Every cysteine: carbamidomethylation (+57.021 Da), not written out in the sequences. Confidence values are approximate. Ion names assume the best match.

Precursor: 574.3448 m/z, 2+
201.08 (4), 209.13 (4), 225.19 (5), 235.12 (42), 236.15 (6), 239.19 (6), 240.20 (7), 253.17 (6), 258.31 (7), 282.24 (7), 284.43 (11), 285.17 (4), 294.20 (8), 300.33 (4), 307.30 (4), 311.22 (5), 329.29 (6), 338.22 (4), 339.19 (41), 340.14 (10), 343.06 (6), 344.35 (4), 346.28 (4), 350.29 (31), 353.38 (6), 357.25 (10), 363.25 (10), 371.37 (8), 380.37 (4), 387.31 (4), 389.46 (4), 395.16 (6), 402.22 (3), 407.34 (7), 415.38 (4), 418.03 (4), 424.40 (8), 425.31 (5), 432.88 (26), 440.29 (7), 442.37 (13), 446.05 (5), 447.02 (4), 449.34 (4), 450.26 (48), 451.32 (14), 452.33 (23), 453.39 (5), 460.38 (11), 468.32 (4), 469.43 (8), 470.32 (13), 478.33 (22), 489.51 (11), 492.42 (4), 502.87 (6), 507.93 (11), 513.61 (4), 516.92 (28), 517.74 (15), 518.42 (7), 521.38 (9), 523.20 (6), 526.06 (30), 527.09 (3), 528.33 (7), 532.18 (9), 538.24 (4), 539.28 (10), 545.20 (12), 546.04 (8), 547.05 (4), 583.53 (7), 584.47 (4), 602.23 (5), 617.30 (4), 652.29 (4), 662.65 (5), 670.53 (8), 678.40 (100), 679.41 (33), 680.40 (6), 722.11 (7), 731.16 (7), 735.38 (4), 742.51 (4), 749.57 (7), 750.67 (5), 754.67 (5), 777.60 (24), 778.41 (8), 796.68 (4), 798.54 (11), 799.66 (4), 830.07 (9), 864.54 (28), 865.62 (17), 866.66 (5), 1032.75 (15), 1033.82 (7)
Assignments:
| m/z | ion |
|---|---|
| 253.17 | y2 +HP |
| 350.29 | y3 +P |
| 478.33 | y4 +K |
| 678.40 | y6 +LS |
| 777.60 | y7 +V |
| 864.54 | y8 +S |
| 432.88 | y8 2+ |
| 489.51 | y9 2+ +I |
| 371.37 | b4 |
| 470.32 | b5 +V |
| 583.53 | b6 +L |
| 670.53 | b7 +S |
| 798.54 | b8 +K |
| 1032.75 | b10 +PH |
| 516.92 | b10 2+ |
| 235.12 | y2-H2O |
| 460.38 | y4-H2O |
| 452.33 | b5-H2O |
| 442.37 | a5 |
| 453.39 | b5-H2O 13C |
| 679.41 | y6 13C |
| 778.41 | y7 13C |
| 799.66 | b8 13C |
| 865.62 | y8 13C |
| 1033.82 | b10 13C |
ID: LGISVLSKPHP
Assignment confidence: 99%
Lower-ranked matches: none in contention
PTMs: none; Share of listed intensity explained: 47%; Protein: Transmembrane protein 14C (LOC100517166, A0A8D1CA45); Residues: 155-165; Measured neutral mass: 1146.675 Da; Residues the ladder does not order: L1-G2

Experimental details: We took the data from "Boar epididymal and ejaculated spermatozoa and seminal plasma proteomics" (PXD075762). Sample from Sus scrofa domesticus. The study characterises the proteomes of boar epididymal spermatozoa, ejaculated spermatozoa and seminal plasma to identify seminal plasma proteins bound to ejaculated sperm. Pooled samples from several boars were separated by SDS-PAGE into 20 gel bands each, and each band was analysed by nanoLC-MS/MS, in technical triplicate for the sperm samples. Recorded for this sample: strain: Pietrain; material: epididymal spermatozoa; health: mature fertile; fraction: gel band 19; extract: SDS extraction, SDS-PAGE in-gel tryptic digest. enzyme=trypsin. Acquisition details: instrument LTQ Orbitrap Velos, fragmentation CID. MS2 resolution: low (0.5 m/z tolerance).